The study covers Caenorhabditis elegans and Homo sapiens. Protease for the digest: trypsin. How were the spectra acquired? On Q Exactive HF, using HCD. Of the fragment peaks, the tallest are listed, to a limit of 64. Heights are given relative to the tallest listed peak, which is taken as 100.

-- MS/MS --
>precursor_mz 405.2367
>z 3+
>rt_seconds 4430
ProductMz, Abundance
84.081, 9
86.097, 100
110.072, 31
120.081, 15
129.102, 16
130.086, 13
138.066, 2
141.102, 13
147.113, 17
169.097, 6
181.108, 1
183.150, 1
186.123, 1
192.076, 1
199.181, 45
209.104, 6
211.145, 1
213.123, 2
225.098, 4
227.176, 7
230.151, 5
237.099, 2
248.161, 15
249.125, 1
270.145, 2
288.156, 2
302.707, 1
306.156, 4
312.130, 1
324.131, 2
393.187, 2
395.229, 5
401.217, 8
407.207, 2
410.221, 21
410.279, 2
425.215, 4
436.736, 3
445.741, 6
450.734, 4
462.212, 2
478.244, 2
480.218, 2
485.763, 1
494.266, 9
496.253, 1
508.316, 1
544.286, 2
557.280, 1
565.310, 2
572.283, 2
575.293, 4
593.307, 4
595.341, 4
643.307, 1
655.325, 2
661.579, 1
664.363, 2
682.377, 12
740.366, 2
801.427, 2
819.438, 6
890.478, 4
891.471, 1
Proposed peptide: ILPAHSSLFTK
Probability correct: 99%
Other possibilities: none close
Modifications: none
Theoretical neutral mass: 1212.6867 Da
Precursor error: +1.3 ppm
Matched intensity: 91%
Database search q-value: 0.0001
Protein match: CUB_2 domain-containing protein (CELE_F54E2.1, Q9TXK1)
Taxon: Caenorhabditis elegans
Precursor neutral mass: 1212.688 Da
Order not shown by the fragments: none
Identified fragments:
84.081: K-NH3 immonium
86.097: L/I immonium
110.072: H immonium
120.081: F immonium
129.102: y1-H2O
130.086: y1-NH3
141.102: internal-PA-CO
147.113: y1
169.097: internal-PA
181.108: internal-AH-CO
183.150: internal-LP-CO
199.181: a2
209.104: internal-AH
211.145: internal-LP
225.098: internal-HS
227.176: b2
230.151: y2-H2O
248.161: y2
249.125: internal-FT
270.145: internal-SSL-H2O
288.156: internal-SSL
306.156: internal-PAH
312.130: internal-HSS
393.187: internal-PAHS
395.229: y3
401.217: y7-H2O^2
410.221: y7^2
425.215: internal-HSSL
436.736: y8-H2O^2
445.741: y8^2
480.218: internal-PAHSS
494.266: y9^2
508.316: y4
593.307: internal-PAHSSL
595.341: y5
664.363: y6-H2O
682.377: y6
801.427: y7-H2O
819.438: y7
890.478: y8